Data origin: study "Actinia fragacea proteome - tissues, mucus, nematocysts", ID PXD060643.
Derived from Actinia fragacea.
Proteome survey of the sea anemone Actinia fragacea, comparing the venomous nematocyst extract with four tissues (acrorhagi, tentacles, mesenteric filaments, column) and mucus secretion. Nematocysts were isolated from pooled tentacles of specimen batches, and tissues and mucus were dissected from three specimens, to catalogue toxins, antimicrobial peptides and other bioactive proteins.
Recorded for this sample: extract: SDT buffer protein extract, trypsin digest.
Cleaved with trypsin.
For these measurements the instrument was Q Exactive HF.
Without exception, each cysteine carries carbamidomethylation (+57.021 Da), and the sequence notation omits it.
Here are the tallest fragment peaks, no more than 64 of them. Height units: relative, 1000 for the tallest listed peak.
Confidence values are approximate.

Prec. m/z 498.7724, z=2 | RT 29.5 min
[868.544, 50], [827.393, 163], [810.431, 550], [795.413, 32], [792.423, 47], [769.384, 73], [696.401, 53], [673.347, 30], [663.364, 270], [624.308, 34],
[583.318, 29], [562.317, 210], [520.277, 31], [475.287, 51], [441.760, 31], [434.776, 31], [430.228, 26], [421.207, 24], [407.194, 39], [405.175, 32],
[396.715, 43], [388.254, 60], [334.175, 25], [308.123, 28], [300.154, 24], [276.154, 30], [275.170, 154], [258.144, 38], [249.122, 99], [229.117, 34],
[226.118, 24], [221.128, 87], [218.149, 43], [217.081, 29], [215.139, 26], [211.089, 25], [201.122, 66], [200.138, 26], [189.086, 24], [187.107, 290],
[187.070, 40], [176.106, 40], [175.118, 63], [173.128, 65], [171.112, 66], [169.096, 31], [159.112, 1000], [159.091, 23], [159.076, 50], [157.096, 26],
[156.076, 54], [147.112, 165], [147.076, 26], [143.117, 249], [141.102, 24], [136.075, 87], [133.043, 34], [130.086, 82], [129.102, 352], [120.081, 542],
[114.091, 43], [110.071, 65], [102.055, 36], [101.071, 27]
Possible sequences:
1. SVFTSSIGAK (99%)
Precursor mass error: +1.5 ppm
Intensity explained: 74%
Backbone bonds with an ion: 8 of 9
Observed mass: 995.530 Da
What each peak is: {"a2": 159.112, "y8": 810.431, "Imm-F": 120.081, "y1-H2O": 129.102, "b2": 187.107, "y7": 663.364, "internal IG-CO": 143.117, "y6": 562.317, "y1": 147.112, "y3": 275.170, "internal FT": 249.122, "internal FT-CO": 221.128, "y1-NH3": 130.086, "internal IG": 171.112, "y2-NH3": 201.122, "y4": 388.254, "y5": 475.287, "y8-H2O": 792.423, "y2": 218.149, "y8-H2O 2+": 396.715, "y3-NH3": 258.144, "b2-H2O": 169.096, "y2-H2O": 200.138, "b3": 334.175, "internal TS": 189.086}